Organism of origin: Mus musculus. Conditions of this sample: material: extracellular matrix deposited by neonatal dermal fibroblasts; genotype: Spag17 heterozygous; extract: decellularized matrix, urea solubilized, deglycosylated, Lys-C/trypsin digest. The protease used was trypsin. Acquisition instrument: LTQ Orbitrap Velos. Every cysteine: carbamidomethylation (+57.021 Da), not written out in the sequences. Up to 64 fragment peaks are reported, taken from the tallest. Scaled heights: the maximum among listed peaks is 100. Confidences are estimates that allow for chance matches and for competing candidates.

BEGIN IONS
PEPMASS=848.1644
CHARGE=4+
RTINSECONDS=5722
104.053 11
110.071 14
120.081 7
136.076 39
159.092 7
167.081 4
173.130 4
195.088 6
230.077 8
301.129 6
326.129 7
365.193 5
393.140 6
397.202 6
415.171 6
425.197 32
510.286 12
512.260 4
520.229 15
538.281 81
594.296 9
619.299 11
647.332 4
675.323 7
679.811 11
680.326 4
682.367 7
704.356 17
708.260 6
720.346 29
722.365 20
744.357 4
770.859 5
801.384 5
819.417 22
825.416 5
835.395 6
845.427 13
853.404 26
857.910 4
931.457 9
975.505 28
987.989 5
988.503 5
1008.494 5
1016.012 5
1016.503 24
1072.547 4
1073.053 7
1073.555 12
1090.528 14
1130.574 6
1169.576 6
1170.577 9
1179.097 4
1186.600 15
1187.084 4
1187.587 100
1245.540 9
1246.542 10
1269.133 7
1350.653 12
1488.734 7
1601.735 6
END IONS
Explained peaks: 520.229 y(4) | 619.299 y(5) +V | 720.346 y(6) +T | 819.417 y(7) +V | 975.505 y(9) +GV | 1090.528 y(10) +N[+0.9840] | 1187.587 y(11) +P | 594.296 y(11)^2+ | 1350.653 y(12) +Y | 744.357 y(13)^2+ +H | 1601.735 y(14) +N | 801.384 y(14)^2+ | 857.910 y(15)^2+ +I | 931.457 y(16)^2+ +F | 987.989 y(17)^2+ +L | 1016.503 y(18)^2+ +G | 1073.053 y(19)^2+ +L | 1130.574 y(20)^2+ +N[+0.9840] | 1269.133 y(22)^2+ +YN | 195.088 b(2) +HG | 326.129 b(3) +M | 425.197 b(4) +V | 538.281 b(5) +I | 722.365 b(7) +PS | 853.404 b(8) +M | 1245.540 b(11) +YNN[+0.9840] | 679.811 b(12)^2+ +L | 1169.576 y(11)-H2O | 704.356 b(7)-H2O | 835.395 b(8)-H2O | 397.202 a(4) | 510.286 a(5) | 825.416 a(8) | 230.077 internal NN[+0.9840] | 301.129 internal HY | 365.193 internal INH | 393.140 internal YNN[+0.9840] | 415.171 internal NHY | 512.260 internal FINH | 104.053 immonium M | 110.071 immonium H | 120.081 immonium F | 136.076 immonium Y | 1073.555 y(19)^2+ iso1 | 1246.542 b(11) iso1
Candidates:
- HGMVIPSMYNN[+0.9840]LGLFINHYPN[+0.9840]GVVTVNCAR, likely
- HGMVIPSMYN[+0.9840]NLGLFINHYPN[+0.9840]GVVTVNCAR, long shot
The peaks do not settle the modification site.
Protein match: Periostin (Postn, Q62009)